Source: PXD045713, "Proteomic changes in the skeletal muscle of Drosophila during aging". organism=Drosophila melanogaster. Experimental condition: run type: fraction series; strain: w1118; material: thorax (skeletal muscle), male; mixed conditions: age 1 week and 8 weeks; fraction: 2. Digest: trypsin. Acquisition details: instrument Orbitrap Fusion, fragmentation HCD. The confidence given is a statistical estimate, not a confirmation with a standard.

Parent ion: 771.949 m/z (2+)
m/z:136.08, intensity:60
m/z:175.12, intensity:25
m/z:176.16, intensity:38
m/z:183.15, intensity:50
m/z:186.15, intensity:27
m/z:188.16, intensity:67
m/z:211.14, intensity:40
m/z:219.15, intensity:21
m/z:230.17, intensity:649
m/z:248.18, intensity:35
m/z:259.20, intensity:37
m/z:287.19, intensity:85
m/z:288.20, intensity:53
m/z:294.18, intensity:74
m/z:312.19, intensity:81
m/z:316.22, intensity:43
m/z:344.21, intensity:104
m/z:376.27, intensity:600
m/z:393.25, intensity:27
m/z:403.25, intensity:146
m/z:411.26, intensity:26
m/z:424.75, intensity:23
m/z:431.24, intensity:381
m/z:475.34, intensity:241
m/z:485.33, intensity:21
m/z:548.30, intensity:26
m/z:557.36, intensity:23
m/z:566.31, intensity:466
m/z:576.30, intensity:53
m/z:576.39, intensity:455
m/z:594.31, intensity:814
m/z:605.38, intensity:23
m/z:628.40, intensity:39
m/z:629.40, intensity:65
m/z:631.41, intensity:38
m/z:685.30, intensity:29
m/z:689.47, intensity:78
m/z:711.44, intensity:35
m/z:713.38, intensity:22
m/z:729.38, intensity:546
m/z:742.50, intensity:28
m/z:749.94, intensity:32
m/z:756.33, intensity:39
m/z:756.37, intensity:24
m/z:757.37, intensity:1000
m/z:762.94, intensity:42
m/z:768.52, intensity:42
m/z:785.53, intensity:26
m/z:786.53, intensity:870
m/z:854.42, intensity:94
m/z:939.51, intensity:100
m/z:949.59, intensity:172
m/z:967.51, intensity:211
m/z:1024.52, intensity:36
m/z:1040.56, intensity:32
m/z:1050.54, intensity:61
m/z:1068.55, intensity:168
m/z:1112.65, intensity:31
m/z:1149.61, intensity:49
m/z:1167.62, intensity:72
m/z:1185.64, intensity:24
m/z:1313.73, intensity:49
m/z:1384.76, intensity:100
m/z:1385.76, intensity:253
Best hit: (tmt)-GGSYYPITVK(tmt)
Confidence: 99%
Monoisotopic mass: 1541.8859 Da | Order not fixed by the main ion series: none
Peak labels:
m/z:136.08, intensity:60, label:Imm-Y
m/z:175.12, intensity:25, label:n/a
m/z:176.16, intensity:38, label:n/a
m/z:183.15, intensity:50, label:internal PI-CO
m/z:186.15, intensity:27, label:n/a
m/z:188.16, intensity:67, label:n/a
m/z:211.14, intensity:40, label:internal PI
m/z:219.15, intensity:21, label:n/a
m/z:230.17, intensity:649, label:whole tag
m/z:248.18, intensity:35, label:n/a
m/z:259.20, intensity:37, label:a1+
m/z:287.19, intensity:85, label:b1+
m/z:288.20, intensity:53, label:n/a
m/z:294.18, intensity:74, label:internal PIT-H2O
m/z:312.19, intensity:81, label:internal PIT
m/z:316.22, intensity:43, label:a2+
m/z:344.21, intensity:104, label:b2+
m/z:376.27, intensity:600, label:y1+
m/z:393.25, intensity:27, label:n/a
m/z:403.25, intensity:146, label:a3+
m/z:411.26, intensity:26, label:internal PITV
m/z:424.75, intensity:23, label:n/a
m/z:431.24, intensity:381, label:b3+
m/z:475.34, intensity:241, label:y2+
m/z:485.33, intensity:21, label:n/a
m/z:548.30, intensity:26, label:n/a
m/z:557.36, intensity:23, label:n/a
m/z:566.31, intensity:466, label:a4+
m/z:576.30, intensity:53, label:b4-H2O+
m/z:576.39, intensity:455, label:y3+
m/z:594.31, intensity:814, label:b4+
m/z:605.38, intensity:23, label:n/a
m/z:628.40, intensity:39, label:n/a
m/z:629.40, intensity:65, label:n/a
m/z:631.41, intensity:38, label:n/a
m/z:685.30, intensity:29, label:n/a
m/z:689.47, intensity:78, label:y4+
m/z:711.44, intensity:35, label:n/a
m/z:713.38, intensity:22, label:n/a
m/z:729.38, intensity:546, label:a5+
m/z:742.50, intensity:28, label:n/a
m/z:749.94, intensity:32, label:n/a
m/z:756.33, intensity:39, label:n/a
m/z:756.37, intensity:24, label:n/a
m/z:757.37, intensity:1000, label:b5+
m/z:762.94, intensity:42, label:prec-H2O++
m/z:768.52, intensity:42, label:y5-H2O+
m/z:785.53, intensity:26, label:n/a
m/z:786.53, intensity:870, label:y5+
m/z:854.42, intensity:94, label:b6+
m/z:939.51, intensity:100, label:a7+
m/z:949.59, intensity:172, label:y6+
m/z:967.51, intensity:211, label:b7+
m/z:1024.52, intensity:36, label:n/a
m/z:1040.56, intensity:32, label:a8+
m/z:1050.54, intensity:61, label:b8-H2O+
m/z:1068.55, intensity:168, label:b8+
m/z:1112.65, intensity:31, label:y7+
m/z:1149.61, intensity:49, label:b9-H2O+
m/z:1167.62, intensity:72, label:b9+
m/z:1185.64, intensity:24, label:n/a
m/z:1313.73, intensity:49, label:n/a
m/z:1384.76, intensity:100, label:n/a
m/z:1385.76, intensity:253, label:n/a